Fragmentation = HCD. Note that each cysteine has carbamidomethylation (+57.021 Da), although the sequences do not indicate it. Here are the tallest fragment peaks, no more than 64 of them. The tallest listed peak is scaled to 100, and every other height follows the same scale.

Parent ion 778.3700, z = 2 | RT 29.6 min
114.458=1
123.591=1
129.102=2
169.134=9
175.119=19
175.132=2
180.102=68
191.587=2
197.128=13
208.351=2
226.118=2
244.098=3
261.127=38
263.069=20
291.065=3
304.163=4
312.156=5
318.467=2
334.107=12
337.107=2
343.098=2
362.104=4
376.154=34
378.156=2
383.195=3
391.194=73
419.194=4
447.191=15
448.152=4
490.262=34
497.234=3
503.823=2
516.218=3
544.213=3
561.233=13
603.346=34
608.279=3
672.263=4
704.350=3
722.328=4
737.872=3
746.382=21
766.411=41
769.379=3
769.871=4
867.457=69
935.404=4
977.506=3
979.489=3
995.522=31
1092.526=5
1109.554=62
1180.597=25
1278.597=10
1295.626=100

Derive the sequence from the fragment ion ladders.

For the precursor at m/z 778.3700 in charge state 2+, the neutral mass is 1554.725 Da.

We read the y series from the C-terminus, starting from water plus a proton (19.018):
y1 175.119: +156.101 = R
y2 304.163: +129.044 = E
y3 391.194: +87.031 = S
y4 490.262: +99.068 = V
y5 603.346: +113.084 = L/I
y6 766.411: +163.065 = Y
y7 867.457: +101.046 = T
y8 995.522: +128.065 = Q
y9 1109.554: +114.032 = N
y10 1180.597: +71.043 = A
y11 1295.626: +115.029 = D
Remainder from the last y ion to MH+: 260.11 = tentatively L/I + M(+15.99), or P + Y, order unknown

Reading from the N-terminal end, the b series starts at a proton (1.007):
b2 261.127: +260.120 = tentatively L/I + M(+15.99), or P + Y, order unknown
b3 376.154: +115.027 = D
b4 447.191: +71.037 = A
b5 561.233: +114.042 = N

So far the sequence reads <gap 260.120>DANQTYLVSER, with masses in place of the unread parts. Read L as L or I.

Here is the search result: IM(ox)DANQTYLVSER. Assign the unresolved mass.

The gap of 260.120 is IM(ox), calculated 260.119.
Total: 1554.735 Da calculated, 1554.725 Da from the precursor.

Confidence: 0.90
Ions assigned: {"175.119": "y1", "197.128": "b2-CH4SO", "261.127": "b2", "263.069": "int M(ox)D", "304.163": "y2", "312.156": "b3-CH4SO", "334.107": "int M(ox)DA", "376.154": "b3", "383.195": "b4-CH4SO", "391.194": "y3", "419.194": "a4", "447.191": "b4", "448.152": "int M(ox)DAN", "490.262": "y4", "497.234": "b5-CH4SO", "561.233": "b5", "603.346": "y5", "672.263": "b6-NH3", "766.411": "y6", "867.457": "y7", "977.506": "y8-H2O", "995.522": "y8", "1092.526": "y9-NH3", "1109.554": "y9", "1180.597": "y10", "1278.597": "y11-NH3", "1295.626": "y11"}